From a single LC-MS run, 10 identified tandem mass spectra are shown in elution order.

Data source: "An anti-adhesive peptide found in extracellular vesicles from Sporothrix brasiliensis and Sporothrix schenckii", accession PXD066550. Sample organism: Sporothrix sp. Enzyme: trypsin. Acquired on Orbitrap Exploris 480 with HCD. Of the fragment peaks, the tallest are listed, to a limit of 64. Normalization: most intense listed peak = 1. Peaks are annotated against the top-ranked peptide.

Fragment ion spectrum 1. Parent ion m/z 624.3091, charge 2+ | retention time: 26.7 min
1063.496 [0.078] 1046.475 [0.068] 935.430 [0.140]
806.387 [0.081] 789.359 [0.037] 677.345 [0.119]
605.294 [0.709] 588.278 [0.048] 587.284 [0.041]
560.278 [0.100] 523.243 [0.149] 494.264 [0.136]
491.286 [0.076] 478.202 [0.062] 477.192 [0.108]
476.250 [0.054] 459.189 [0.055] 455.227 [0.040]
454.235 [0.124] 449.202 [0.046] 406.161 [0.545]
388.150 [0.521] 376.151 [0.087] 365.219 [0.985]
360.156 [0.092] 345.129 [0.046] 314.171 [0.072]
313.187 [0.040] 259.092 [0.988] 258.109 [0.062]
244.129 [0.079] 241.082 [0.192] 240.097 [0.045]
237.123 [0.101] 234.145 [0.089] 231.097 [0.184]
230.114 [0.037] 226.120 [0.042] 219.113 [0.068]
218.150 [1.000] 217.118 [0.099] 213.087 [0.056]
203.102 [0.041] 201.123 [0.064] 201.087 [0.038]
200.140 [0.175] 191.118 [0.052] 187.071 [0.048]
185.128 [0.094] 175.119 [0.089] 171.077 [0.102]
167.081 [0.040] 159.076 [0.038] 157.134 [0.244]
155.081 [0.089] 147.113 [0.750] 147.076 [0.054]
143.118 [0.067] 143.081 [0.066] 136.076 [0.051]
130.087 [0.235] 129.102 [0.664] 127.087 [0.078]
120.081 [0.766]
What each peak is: y1 +K 147.113 | y2 +S 234.145 | y5 +GSL 491.286 | y7 +GE 677.345 | y8 +E 806.387 | y9 +E 935.430 | y10 +Q 1063.496 | b2 +AL 185.128 | b3 +Q 313.187 | y1-18 129.102 | y1-17 130.087 | y2-17 217.118 | y8-17 789.359 | y10-18^2 523.243 | a2 157.134
Ranked matches:
1. ALQEEGEGSLSK (secure)
Elemental formula: C51H86N14O22; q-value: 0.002

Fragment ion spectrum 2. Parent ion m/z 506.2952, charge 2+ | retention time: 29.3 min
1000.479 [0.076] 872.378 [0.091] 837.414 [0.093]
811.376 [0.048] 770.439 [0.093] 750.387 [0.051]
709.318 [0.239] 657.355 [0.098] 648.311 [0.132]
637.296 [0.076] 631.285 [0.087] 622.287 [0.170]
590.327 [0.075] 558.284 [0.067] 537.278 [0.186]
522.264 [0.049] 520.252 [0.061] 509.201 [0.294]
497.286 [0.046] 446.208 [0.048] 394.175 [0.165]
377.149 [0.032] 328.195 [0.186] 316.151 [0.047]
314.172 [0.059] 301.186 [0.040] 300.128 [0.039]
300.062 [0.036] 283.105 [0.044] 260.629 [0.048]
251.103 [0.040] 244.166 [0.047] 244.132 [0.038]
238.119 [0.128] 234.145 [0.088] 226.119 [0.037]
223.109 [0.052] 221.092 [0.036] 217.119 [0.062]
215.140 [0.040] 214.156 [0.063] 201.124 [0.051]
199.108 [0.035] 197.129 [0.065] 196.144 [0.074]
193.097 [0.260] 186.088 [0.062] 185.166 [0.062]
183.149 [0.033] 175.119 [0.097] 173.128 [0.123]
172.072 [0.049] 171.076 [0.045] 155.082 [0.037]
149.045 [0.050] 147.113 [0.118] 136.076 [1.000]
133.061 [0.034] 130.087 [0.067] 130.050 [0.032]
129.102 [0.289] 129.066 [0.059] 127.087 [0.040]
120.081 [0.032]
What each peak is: y1 +K 147.113 | y2 +P 244.166 | y3 +G 301.186 | y5 +EQ 558.284 | y6 +V 657.355 | y7 +I 770.439 | y1-18 129.102 | y1-17 130.087 | a2 214.156 | precursor-18^2 497.286
Ranked matches:
1. QIIVEQGPK (probable)
Elemental formula: C45H78N12O14; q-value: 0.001

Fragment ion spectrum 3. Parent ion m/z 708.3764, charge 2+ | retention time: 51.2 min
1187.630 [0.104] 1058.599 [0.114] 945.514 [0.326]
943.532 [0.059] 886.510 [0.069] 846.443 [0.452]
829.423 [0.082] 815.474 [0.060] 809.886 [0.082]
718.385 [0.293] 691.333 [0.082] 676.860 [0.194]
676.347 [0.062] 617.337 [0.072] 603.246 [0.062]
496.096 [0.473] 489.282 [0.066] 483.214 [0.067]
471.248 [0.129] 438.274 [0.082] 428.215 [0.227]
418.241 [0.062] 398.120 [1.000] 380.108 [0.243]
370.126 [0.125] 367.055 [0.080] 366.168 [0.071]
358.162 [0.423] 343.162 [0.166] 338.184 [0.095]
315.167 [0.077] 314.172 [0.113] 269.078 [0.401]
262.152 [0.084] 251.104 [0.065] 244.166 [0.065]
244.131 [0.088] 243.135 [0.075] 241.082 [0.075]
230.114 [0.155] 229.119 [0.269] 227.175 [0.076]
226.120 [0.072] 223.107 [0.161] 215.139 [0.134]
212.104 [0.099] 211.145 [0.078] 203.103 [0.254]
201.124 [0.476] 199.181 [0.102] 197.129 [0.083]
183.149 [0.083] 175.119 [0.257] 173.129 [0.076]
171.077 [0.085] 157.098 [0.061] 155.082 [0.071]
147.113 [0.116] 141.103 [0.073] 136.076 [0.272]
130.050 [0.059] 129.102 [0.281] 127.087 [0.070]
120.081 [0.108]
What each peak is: y1 +R 175.119 | y2 +S 262.152 | y4 +GV 418.241 | y5 +A 489.282 | y6 +Q 617.337 | y7 +T 718.385 | y8 +Q 846.443 | y9 +V 945.514 | y10 +L 1058.599 | y11 +E 1187.630 | b2 +DI 229.119 | b3 +E 358.162 | b4 +L 471.248 | y8-17 829.423 | a2 201.124 | internal GVS-18 226.120 | internal GVS 244.131 | internal AGVS 315.167
Ranked matches:
1. DIELVQTQAGVSR (secure)
Elemental formula: C59H102N18O22; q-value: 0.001

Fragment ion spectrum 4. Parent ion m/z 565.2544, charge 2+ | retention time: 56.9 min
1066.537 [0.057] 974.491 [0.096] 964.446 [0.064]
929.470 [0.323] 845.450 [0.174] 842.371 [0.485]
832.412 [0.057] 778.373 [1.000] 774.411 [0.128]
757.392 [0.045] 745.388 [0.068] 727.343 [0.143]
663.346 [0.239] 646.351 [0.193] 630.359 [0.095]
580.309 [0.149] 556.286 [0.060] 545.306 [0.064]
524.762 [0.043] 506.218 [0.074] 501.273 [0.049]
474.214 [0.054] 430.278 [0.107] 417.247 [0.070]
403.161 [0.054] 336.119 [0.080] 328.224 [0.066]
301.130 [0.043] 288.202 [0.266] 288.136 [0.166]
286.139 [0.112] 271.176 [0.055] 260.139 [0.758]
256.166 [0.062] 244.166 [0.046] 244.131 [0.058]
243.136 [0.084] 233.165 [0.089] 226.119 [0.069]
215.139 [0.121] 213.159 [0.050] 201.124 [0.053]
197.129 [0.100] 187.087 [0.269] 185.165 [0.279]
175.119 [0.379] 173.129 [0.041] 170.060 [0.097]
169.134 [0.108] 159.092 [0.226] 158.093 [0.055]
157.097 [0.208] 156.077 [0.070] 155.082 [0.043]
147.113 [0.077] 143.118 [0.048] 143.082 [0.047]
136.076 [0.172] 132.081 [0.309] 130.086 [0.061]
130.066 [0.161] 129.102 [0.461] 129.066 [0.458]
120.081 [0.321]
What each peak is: y1 +R 175.119 | y2 +L 288.202 | y3 +E 417.247 | y4 +Y 580.309 | y5 +M(ox) 727.343 | y6 +D 842.371 | b2 +TW 288.136 | b3 +D 403.161 | y1-17 158.093 | y2-17 271.176 | y5-64 663.346 | y6-64 778.373 | y7-64 964.446 | y7-17^2 506.218 | a2 260.139 | Y immonium 136.076 | W immonium 159.092
Ranked matches:
1. TWDM(ox)YELR (secure)
Elemental formula: C50H72N12O16S; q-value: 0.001

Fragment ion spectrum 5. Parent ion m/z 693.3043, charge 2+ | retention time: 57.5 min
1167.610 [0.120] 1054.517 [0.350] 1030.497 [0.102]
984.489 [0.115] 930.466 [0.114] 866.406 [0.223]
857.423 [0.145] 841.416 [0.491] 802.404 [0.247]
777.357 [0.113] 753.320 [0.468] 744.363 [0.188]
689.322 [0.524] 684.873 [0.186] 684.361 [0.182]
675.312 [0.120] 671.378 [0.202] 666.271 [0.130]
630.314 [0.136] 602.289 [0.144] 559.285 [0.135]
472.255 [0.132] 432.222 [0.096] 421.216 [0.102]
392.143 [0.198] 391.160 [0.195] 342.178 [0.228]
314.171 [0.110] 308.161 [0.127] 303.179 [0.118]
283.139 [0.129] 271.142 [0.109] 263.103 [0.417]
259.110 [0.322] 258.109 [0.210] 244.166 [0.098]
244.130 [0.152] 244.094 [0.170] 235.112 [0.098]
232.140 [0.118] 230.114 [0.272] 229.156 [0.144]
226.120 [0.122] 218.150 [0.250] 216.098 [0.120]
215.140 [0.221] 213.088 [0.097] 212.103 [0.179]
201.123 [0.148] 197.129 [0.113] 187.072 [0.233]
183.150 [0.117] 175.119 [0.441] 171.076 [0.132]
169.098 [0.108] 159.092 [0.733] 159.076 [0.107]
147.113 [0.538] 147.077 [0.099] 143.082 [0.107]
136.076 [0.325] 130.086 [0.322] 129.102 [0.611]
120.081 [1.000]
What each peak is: y1 +R 175.119 | y2 +G 232.140 | y3 +A 303.179 | y4 +E 432.222 | y7 +SSM(ox) 753.320 | y8 +L 866.406 | b3 +(ac)-SFD 392.143 | y6-64 602.289 | y7-64 689.322 | y8-64 802.404 | y9-64 930.466 | b2-18 259.110 | internal EAG 258.109 | internal FDQ 391.160 | F immonium 120.081
Ranked matches:
1. (ac)-SFDQLSSM(ox)EAGR (secure)
Elemental formula: C56H88N16O23S; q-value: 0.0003

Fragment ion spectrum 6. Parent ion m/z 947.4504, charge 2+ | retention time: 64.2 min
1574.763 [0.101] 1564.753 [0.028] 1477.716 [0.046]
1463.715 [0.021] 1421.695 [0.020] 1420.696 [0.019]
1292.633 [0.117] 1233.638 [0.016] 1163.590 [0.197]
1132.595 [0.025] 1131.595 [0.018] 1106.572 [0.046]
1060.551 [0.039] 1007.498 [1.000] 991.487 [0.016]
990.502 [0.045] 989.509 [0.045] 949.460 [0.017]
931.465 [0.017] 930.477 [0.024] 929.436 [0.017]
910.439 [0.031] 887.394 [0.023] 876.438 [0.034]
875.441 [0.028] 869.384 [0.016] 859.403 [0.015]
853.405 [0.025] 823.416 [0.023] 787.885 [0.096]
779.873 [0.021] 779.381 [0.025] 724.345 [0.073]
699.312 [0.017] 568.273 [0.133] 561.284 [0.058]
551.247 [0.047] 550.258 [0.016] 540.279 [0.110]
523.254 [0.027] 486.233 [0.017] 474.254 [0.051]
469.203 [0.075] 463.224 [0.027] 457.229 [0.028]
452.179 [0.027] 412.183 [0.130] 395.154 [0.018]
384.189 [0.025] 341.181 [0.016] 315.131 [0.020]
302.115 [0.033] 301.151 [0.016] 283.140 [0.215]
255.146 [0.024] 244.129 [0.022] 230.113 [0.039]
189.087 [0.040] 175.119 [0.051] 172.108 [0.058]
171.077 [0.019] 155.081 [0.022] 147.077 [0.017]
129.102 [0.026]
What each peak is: y1 +R 175.119 | y4 +PMA 474.254 | y5 +S 561.284 | y6 +Y 724.345 | y7 +V 823.416 | y8 +S 910.439 | y9 +P 1007.498 | y10 +V 1106.572 | y11 +G 1163.590 | y12 +E 1292.633 | y13 +Q 1420.696 | y14 +G 1477.716 | y15 +P 1574.763 | y15^2 787.885 | y16^2 +M 853.405 | b2 +TS 189.087 | b9 887.394 | y4-17 457.229 | y15-17^2 779.381 | b2-18 171.077 | b3-18 302.115 | b9-18 869.384 | a9 859.403 | internal PG 155.081 | internal PGQ 283.140 | internal GQE 315.131 | internal GVPS 341.181 | internal PGQE 412.183 | internal PGQEG 469.203 | internal PGQEGV 568.273 | y13 M+1 1421.695
Ranked matches:
1. TSMPGQEGVPSVYSPMAR (secure)
Elemental formula: C80H128N22O27S2; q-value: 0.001

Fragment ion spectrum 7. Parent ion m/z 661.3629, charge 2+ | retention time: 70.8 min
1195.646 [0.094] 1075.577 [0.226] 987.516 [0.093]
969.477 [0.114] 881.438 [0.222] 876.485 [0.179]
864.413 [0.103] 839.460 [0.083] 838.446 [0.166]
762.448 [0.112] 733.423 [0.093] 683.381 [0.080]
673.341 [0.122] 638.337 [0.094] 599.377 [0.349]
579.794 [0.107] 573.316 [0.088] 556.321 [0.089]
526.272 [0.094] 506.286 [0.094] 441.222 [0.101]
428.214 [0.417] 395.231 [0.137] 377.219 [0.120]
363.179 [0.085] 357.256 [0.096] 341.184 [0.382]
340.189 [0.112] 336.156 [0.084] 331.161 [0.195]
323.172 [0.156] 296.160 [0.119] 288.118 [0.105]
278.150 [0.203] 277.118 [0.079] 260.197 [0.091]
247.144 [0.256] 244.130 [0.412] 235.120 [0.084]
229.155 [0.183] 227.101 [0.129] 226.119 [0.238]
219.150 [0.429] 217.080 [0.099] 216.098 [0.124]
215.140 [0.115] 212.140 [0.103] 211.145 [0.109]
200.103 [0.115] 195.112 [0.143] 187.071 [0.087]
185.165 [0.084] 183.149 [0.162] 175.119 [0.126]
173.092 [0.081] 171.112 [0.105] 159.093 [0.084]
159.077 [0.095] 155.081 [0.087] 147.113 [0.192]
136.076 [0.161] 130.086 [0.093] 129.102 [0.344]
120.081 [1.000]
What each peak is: y1 +K 147.113 | y2 +L 260.197 | y5 +PEL 599.377 | y6 +Y 762.448 | y7 +N 876.485 | y9 +AQ 1075.577 | b2 +VF 247.144 | y1-18 129.102 | y1-17 130.086 | y8-17 987.516 | a2 219.150 | internal PEL 340.189 | F immonium 120.081 | Y immonium 136.076
Ranked matches:
1. VFAQNYPELLK (secure)
Elemental formula: C63H96N14O17; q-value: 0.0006

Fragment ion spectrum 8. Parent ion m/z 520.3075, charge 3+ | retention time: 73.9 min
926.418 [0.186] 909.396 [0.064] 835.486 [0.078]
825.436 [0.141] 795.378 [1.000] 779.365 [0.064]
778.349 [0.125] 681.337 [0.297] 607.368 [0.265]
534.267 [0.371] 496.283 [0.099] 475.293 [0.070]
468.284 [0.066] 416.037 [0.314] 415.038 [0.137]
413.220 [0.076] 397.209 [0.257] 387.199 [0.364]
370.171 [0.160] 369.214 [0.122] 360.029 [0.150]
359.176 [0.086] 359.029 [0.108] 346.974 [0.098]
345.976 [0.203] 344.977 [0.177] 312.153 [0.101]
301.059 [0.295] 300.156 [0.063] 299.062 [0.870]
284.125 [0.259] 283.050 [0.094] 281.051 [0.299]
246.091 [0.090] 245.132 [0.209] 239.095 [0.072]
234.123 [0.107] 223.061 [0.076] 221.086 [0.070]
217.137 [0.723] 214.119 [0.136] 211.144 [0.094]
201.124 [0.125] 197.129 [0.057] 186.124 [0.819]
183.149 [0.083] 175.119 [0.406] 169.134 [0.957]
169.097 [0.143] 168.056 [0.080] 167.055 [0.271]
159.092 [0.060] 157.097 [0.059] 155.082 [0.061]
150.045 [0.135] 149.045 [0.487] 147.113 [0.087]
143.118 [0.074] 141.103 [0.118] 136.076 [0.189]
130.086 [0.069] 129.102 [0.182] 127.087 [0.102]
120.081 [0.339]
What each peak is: y1 +R 175.119 | y5 607.368 | y7 +DI 835.486 | b2 +VG 157.097 | a2 129.102
Ranked matches:
1. VGVAVNALDIPVVHR (probable)
Elemental formula: C70H119N21O19; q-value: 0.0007

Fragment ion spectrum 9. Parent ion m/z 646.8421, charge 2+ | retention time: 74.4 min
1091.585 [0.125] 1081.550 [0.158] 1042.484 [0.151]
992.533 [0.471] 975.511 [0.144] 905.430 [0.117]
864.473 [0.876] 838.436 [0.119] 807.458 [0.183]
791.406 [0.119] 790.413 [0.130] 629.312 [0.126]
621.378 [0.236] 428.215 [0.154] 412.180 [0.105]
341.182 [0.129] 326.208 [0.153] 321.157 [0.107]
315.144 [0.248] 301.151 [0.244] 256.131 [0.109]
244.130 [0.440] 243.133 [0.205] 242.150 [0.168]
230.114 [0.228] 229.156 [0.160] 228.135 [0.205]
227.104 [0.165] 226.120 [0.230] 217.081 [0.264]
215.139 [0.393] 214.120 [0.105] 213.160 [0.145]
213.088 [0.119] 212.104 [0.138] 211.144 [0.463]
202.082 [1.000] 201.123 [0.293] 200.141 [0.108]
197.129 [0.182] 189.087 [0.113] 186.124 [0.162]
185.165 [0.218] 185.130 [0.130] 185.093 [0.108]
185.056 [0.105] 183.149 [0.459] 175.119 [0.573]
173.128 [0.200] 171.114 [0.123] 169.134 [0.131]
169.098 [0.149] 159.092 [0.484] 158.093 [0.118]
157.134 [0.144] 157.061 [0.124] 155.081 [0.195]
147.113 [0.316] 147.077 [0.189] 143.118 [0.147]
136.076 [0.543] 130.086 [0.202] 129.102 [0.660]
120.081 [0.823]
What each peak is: y1 +R 175.119 | y5 621.378 | y6 +W 807.458 | y7 +G 864.473 | y8 +Q 992.533 | b2 +SN 202.082 | b3 +V 301.151 | y1-17 158.093 | y2-17 321.157 | y8-17 975.511 | b2-17 185.056 | b4-17 412.180 | Y immonium 136.076 | W immonium 159.092
Ranked matches:
1. SNVQGWGLIYR (secure)
Elemental formula: C59H89N17O16; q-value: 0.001

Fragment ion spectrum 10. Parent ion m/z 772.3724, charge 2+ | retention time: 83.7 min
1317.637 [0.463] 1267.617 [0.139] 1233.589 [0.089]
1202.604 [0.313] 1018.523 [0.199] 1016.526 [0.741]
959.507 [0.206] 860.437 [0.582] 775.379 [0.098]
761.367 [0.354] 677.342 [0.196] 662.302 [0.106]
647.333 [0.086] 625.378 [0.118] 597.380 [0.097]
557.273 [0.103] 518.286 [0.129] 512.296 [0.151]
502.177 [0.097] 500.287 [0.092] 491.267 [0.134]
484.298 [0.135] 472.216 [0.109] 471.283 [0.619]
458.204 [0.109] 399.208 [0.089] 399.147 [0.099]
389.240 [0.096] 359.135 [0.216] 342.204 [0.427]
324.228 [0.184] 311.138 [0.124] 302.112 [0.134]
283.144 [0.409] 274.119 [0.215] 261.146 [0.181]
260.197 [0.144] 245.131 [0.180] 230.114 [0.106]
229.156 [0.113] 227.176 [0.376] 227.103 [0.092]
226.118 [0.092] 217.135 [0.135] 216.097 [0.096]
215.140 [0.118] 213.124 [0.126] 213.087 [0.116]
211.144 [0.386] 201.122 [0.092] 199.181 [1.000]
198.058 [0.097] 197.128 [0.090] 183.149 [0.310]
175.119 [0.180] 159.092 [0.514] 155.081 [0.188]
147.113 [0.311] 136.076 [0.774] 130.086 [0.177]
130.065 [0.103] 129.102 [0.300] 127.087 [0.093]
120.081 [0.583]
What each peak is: y1 +K 147.113 | y4 +MNV 491.267 | y5 +W 677.342 | y8 +NNI 1018.523 | y10 +NT 1233.589 | b2 +YF 311.138 | y1-18 129.102 | y1-17 130.086 | y2-17 229.156 | a2 283.144 | F immonium 120.081 | Y immonium 136.076 | W immonium 159.092
Ranked matches:
1. YFNTNNIWMNVK (probable)
Elemental formula: C71H102N18O19S; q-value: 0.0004
Probably co-isolated: ILDWGVVNEEELK, charge 2, m/z 772.40; its peaks: b2 227.176 | y2 260.197 | b3 342.204 | y3 389.240 | y6 761.367 | y7 860.437 | y8 959.507 | y9 1016.526 | y10 1202.604 | y11 1317.637